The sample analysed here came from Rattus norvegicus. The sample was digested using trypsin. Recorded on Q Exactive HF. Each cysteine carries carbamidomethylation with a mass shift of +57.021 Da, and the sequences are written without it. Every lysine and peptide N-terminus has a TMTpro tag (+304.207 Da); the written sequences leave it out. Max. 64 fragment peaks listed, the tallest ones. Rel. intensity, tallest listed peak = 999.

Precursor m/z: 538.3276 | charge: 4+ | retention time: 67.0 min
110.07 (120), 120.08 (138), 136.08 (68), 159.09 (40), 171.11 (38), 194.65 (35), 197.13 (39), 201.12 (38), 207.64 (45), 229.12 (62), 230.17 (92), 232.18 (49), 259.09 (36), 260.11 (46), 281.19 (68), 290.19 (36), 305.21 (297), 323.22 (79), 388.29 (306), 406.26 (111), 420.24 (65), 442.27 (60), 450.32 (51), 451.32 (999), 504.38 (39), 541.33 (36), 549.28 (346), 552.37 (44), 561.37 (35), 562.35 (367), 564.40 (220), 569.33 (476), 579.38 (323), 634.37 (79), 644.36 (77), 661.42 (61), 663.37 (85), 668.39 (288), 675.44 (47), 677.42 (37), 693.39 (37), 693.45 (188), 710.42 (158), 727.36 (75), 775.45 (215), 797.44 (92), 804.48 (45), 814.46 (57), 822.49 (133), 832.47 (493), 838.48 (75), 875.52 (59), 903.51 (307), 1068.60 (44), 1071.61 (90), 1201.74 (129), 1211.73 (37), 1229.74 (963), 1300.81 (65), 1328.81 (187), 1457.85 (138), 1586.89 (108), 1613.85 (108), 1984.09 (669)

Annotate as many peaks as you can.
{"y1 +K": 451.32, "y2 +L": 564.40, "y3 +E": 693.45, "y4 +E": 822.49, "b1 +T": 406.26, "b2 +Y": 569.33, "b3 +V": 668.39, "b4 +E": 797.44, "b5 +K": 1229.74, "b6 +V": 1328.81, "b7 +E": 1457.85, "b8 +E": 1586.89, "y3-H2O": 675.44, "y4-H2O": 804.48, "b5-H2O": 1211.73, "a2": 541.33, "a5": 1201.74, "a6": 1300.81, "VE-CO internal": 201.12, "VE internal": 229.12, "EE internal": 259.09, "EK internal": 562.35, "VEK internal": 661.42, "Y immonium": 136.08, "tag ion": 305.21}

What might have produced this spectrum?
1. TYVEKVEELK (confident)

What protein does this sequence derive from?
Acyl-CoA-binding protein (Dbi, P11030), residues 73 to 82; the same sequence is also encoded elsewhere (other genes: 1).

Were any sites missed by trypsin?
1, on the C-terminal side of K5.

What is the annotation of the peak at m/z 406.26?
The identity of the m/z 406.26 peak is b1: the first residue (T), charge 1+.